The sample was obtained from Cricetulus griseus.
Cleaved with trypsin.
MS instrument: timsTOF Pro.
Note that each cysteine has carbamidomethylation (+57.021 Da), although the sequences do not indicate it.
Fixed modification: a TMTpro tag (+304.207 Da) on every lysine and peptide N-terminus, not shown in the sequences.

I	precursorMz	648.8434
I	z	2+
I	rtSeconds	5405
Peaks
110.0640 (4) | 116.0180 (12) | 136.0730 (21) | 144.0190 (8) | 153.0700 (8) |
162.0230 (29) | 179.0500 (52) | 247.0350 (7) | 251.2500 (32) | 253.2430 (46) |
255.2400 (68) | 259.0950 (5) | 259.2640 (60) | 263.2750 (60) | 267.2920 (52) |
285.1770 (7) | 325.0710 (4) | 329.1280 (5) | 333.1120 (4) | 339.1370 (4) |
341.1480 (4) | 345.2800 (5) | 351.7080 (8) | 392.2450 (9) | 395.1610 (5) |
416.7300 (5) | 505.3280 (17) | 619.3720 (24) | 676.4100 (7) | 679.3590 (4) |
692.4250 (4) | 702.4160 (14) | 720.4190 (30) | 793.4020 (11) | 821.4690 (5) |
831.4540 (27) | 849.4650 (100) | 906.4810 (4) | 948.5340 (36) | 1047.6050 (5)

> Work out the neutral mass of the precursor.
The calculation (m/z − 1.00728) × 2 returns 1295.672 Da.

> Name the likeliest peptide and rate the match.
SINTEVVAC
Certainty: 99%

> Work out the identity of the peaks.
b_5+ 849.4650, y_1+ 179.0500, b_6+ 948.5340, b_4+ 720.4190, b_5-H2O+ 831.4540, b_3+ 619.3720, b_2+ 505.3280, b_4-H2O+ 702.4160, b_1+ 392.2450, a_5+ 821.4690, b_7+ 1047.6050, a_4+ 692.4250